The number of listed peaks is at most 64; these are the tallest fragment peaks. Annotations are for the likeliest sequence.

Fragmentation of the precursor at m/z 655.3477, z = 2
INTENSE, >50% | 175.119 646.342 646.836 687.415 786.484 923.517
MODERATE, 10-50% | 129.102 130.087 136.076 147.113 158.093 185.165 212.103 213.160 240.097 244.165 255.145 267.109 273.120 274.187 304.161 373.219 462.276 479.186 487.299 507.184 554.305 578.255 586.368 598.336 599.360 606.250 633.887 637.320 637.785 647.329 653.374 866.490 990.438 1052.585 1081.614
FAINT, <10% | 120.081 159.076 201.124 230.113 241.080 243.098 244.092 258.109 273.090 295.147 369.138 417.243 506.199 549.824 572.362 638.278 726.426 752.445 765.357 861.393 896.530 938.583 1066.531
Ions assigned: p-NH3²⁺ (646.836), y6 (687.415), y1 (175.119), p-H2O²⁺ (646.342), y7 (786.484), b4-NH3 (507.184), y4 (487.299), y9 (1052.585), y5 (586.368), y8²⁺ (462.276), b2-H2O (240.097), b5-NH3 (606.250), EH internal (267.109), y1-NH3 (158.093), VT internal (201.124), b4-H2O (506.199), a2 (230.113), b3-H2O (369.138), b2-NH3 (241.080), b2 (258.109)
Best candidate: QEEHVTVAQLR
Assignment confidence: near certain
Formula: C55H92N18O19 | Monoisotopic mass: 1308.6786 Da | Explained intensity: 48% | Neutral mass: 1308.681 Da

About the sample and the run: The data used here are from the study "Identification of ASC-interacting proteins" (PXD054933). This one is from Mus musculus. Experimental condition: material: bone marrow-derived macrophages; genotype: wild type; treatment: LPS plus ATP; dose: LPS 500 ng/mL, ATP 5 mM; extract: anti-ASC immunoprecipitation. Digestion of the proteins employed trypsin. The mass spectrometer used was Q Exactive HF, with HCD as the fragmentation method.